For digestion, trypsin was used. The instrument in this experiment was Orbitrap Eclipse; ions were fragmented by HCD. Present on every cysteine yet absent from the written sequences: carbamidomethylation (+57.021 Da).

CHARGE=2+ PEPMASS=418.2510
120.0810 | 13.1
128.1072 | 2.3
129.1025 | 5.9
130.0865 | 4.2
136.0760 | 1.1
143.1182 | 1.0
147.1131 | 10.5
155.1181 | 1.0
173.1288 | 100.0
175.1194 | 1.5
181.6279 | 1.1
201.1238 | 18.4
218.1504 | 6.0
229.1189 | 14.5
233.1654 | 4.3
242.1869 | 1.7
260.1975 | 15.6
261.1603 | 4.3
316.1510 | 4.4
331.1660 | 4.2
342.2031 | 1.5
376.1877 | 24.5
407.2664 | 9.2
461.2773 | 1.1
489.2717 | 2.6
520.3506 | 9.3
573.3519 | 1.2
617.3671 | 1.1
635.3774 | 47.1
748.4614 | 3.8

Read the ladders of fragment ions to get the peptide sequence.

Neutral mass 834.487 Da (precursor m/z 418.2510, 2+).

y series | from C-terminus | start H2O + H+ (19.018):
y1 147.1131: +128.0953 = K
y2 260.1975: +113.0844 = L/I
y3 407.2664: +147.0689 = F
y4 520.3506: +113.0842 = L/I
y5 635.3774: +115.0268 = D
y6 748.4614: +113.0840 = L/I
Interval from the last y ion to the full peptide (MH+): 87.03 = S

b series, N-terminal end first, starting from the mass of a proton (1.007):
b2 201.1238: +200.1165 = a gap that could be L/I + S, or T + V
b3 316.1510: +115.0272 = D

Record: peptide SLDLFIK, matched; mass 834.485 Da, calculated. Telling L from I takes more than these masses.

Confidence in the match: 99%
Labelled peaks:
  120.0810 imm F
  129.1025 y1-H2O
  130.0865 y1-NH3
  147.1131 y1
  173.1288 a2
  201.1238 b2
  229.1189 internal LD
  233.1654 internal LF-CO
  242.1869 y2-H2O
  260.1975 y2
  261.1603 internal LF
  316.1510 b3
  342.2031 internal LDL
  376.1877 internal DLF
  407.2664 y3
  489.2717 internal LDLF
  520.3506 y4
  617.3671 y5-H2O
  635.3774 y5
  748.4614 y6